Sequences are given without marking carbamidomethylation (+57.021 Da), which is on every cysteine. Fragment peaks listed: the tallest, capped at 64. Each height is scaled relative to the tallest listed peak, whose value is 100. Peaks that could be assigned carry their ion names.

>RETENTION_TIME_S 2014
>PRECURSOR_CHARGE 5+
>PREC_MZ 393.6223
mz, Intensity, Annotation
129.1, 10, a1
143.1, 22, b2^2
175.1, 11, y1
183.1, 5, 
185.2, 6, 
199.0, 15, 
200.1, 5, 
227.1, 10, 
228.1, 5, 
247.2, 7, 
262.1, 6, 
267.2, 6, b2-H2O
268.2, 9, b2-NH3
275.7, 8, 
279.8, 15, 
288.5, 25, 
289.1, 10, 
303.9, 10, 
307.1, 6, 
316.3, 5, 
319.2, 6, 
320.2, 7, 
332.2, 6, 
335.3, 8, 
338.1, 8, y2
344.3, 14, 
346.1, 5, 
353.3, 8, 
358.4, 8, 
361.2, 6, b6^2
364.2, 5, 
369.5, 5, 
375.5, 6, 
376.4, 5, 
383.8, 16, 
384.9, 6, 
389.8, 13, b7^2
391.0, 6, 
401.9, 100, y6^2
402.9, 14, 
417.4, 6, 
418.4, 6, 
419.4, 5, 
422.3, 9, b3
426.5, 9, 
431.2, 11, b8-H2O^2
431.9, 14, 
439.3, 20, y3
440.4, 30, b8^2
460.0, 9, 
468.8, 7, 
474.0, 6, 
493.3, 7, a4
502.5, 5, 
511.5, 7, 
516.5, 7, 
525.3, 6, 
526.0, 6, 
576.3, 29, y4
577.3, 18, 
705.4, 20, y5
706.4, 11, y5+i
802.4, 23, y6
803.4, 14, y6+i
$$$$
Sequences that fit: {"RKHVLSGTLGIPEHTYR": "99%"}
Modifications: none | Calculated monoisotopic mass: 1963.0752 Da | Error: -0.0 ppm | Share of listed intensity explained: 49% | Bonds covered: 11 of 16 | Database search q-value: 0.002

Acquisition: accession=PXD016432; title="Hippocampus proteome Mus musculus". Sampled organism(s): Mus musculus. The enzyme used for digestion was trypsin. The instrument was Orbitrap Fusion ETD, and the fragmentation method was HCD. Fragment masses are of low resolution, good to about 0.5 m/z.